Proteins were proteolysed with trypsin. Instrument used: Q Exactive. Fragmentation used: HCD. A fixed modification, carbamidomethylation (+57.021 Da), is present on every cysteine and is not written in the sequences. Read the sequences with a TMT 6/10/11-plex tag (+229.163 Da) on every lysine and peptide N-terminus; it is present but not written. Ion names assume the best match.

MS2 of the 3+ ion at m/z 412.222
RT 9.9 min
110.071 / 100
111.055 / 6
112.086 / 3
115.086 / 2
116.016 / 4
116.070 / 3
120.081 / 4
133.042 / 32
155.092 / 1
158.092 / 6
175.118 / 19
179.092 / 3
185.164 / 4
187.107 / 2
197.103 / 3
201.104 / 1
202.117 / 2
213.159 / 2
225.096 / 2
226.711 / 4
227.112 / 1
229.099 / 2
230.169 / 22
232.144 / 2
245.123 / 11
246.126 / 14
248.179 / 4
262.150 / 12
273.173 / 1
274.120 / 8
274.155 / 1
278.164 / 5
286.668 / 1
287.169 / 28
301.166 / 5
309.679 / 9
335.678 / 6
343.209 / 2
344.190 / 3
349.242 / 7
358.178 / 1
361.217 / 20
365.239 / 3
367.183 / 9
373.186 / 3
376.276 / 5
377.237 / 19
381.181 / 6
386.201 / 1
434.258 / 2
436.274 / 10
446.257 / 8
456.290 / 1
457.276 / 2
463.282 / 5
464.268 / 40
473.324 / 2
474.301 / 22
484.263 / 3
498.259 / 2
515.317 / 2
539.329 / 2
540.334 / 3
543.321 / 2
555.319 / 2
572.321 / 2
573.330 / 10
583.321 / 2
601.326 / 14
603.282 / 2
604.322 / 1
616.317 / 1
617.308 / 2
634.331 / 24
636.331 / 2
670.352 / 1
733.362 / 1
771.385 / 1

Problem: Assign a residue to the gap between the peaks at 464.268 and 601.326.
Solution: The distance between the peaks is 137.058, which fits the residue mass of histidine (H), 137.059.

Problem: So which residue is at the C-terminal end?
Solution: Arginine, symbol R.

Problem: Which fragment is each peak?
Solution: 110.071 is imm. H, 112.086 is imm. R-NH3, 120.081 is imm. F, 133.042 is imm. C(cam), 158.092 is y1-NH3, 175.118 is y1, 185.164 is int(LV-CO), 187.107 is int(VS), 197.103 is int(SH-CO), 213.159 is int(LV), 225.096 is int(SH), 230.169 is tag ion, 245.123 is y2-NH3, 246.126 is int(CL-CO), 262.150 is y2, 274.120 is int(CL), 301.166 is b3(2+), 343.209 is y3-H2O, 344.190 is y3-NH3, 349.242 is a1, 361.217 is y3, 373.186 is int(CLV), 377.237 is b1, 381.181 is b4(2+), 386.201 is y6(2+), 436.274 is a2, 446.257 is b2-H2O, 456.290 is y4-H2O, 457.276 is y4-NH3, 464.268 is b2, 474.301 is y4, 573.330 is a3, 583.321 is b3-H2O, 601.326 is b3, 616.317 is y5-H2O, 617.308 is y5-NH3, 634.331 is y5, 771.385 is y6

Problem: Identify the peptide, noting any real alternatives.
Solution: FSHCLVSR
Chance of being right: 99%

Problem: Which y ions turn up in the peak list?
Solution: y1, y2, y3, y4, y5 and y6.

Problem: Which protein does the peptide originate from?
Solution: (thale cress) hypothetical protein (AT9943_LOCUS13433, A0A7G2ET83), residues 249 to 256; number of other genes with the same peptide: 5.

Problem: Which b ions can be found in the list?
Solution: b1, b2, b3 and b4.

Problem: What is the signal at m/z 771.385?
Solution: For m/z 771.385, the assignment is y6: the last 6 residues (HCLVSR), charge 1+.